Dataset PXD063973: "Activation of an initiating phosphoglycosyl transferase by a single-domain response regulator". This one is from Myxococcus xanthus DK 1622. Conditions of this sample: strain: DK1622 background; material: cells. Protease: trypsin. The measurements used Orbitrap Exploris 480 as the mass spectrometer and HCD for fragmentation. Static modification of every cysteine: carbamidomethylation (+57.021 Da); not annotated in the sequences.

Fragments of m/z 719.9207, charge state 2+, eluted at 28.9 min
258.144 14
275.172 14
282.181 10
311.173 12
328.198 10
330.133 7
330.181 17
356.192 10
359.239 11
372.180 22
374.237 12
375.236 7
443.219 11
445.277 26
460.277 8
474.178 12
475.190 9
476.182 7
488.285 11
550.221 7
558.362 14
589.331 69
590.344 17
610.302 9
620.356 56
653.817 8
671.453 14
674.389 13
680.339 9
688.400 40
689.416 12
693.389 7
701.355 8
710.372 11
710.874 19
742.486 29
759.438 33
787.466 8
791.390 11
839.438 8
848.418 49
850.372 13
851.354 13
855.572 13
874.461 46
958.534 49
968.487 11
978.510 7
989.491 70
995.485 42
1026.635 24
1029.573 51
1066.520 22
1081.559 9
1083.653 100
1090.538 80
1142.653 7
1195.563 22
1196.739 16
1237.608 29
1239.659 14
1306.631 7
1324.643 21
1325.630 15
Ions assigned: 275.17 (y2) | 374.24 (y3) | 445.28 (y4) | 558.36 (y5) | 671.45 (y6) | 742.49 (y7) | 855.57 (y8) | 1026.64 (y10) | 1083.65 (y11) | 1196.74 (y12) | 356.19 (b4) | 258.14 (y2-NH3) | 680.34 (b8-NH3) | 328.20 (a4)
Candidate sequences:
  GGQIGGNLALLAVQK (99%)
PTMs: none; Formula: C63H111N19O19; Theoretical neutral mass: 1437.8304 Da; Intensity explained: 22%; Bonds covered: 10 of 14; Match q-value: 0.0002; Organism: Myxococcus xanthus; Neutral mass: 1437.827 Da; Stretches of unproven order: G1-Q3, G6-N7, Q14-K15